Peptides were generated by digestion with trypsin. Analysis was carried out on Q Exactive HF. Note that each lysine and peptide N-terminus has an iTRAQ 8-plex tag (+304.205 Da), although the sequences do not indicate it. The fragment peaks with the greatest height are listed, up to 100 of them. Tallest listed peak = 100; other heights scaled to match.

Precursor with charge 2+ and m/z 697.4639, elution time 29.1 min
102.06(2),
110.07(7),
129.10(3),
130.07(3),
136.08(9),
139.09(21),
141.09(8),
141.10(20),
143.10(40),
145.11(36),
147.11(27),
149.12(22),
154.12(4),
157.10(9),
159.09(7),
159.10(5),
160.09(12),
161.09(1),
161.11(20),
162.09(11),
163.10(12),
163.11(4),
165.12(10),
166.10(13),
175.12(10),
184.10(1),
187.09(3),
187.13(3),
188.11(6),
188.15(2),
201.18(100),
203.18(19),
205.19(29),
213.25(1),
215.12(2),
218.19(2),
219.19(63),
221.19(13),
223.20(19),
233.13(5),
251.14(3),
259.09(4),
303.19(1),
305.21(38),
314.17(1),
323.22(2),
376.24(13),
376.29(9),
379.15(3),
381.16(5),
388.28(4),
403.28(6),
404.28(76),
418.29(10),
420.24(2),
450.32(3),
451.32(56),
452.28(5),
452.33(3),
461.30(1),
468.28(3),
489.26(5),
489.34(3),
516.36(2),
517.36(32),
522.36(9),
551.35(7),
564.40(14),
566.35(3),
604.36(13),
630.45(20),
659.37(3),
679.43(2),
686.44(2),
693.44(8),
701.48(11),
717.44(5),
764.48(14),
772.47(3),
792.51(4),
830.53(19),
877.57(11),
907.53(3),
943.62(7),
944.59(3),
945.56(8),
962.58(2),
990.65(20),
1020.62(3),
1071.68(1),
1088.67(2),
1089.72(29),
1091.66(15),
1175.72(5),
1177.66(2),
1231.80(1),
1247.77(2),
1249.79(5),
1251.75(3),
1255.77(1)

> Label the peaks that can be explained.
451.32  y1
564.40  y2
693.44  y3
764.48  y4
877.57  y5
990.65  y6
404.28  b1
517.36  b2
630.45  b3
701.48  b4
830.53  b5
943.62  b6
376.29  a1
314.17  int(LAE)
102.06  imm(E)
305.21  tag ion

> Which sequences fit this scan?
{"VLLAELK": "high, 99%"}
Probable co-eluting peptide: ALDLLDK/2 at m/z 698.44, with b3 604.36, y3 679.43, b4 717.44, y4 792.51, y5 907.53, y6 1020.62